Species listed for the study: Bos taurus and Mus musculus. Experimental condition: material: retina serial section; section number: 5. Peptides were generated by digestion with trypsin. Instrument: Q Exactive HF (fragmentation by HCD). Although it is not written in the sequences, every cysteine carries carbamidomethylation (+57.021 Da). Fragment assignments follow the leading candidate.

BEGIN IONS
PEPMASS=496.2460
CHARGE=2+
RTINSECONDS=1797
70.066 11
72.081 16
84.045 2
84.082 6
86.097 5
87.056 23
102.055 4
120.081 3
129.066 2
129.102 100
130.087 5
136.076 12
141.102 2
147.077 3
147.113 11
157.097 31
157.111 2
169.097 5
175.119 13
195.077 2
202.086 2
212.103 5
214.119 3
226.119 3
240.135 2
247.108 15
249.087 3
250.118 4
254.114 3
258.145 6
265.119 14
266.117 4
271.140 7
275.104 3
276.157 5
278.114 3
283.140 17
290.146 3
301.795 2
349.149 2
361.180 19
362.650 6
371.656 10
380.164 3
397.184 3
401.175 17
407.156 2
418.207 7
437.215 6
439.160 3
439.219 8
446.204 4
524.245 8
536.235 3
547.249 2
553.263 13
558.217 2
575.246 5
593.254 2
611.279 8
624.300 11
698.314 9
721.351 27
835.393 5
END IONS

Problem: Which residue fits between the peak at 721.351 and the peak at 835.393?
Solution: It works out to 114.042, which fits asparagine (N) (residue mass 114.043).

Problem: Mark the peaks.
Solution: 70.066 -> immonium P, 72.081 -> immonium V, 84.045 -> immonium E-H2O, 84.082 -> immonium K-NH3, 87.056 -> immonium N, 102.055 -> immonium E, 129.102 -> a2, 130.087 -> y1-NH3, 136.076 -> immonium Y, 141.102 -> int PA-CO, 147.113 -> y1, 157.097 -> b2, 169.097 -> int PA, 212.103 -> int NP, 214.119 -> int VN, 250.118 -> int NY-CO, 254.114 -> b3-NH3, 258.145 -> y2-H2O, 271.140 -> b3, 276.157 -> y2, 278.114 -> int NY, 283.140 -> int NPA, 349.149 -> int ANY, 361.180 -> y6++, 397.184 -> int NPAN, 407.156 -> int NYE, 418.207 -> y7++, 439.219 -> y3, 446.204 -> int PANY, 536.235 -> y4-NH3, 575.246 -> int PANYE, 624.300 -> y5, 721.351 -> y6, 835.393 -> y7

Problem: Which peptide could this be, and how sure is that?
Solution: GVNPANYEK
Estimated confidence: 0.99
Apparently also in the isolation window: EYSSSFDR [z=2] - 175.119 -> y1, 290.146 -> y2, 437.215 -> y3, 524.245 -> y4, 611.279 -> y5, 698.314 -> y6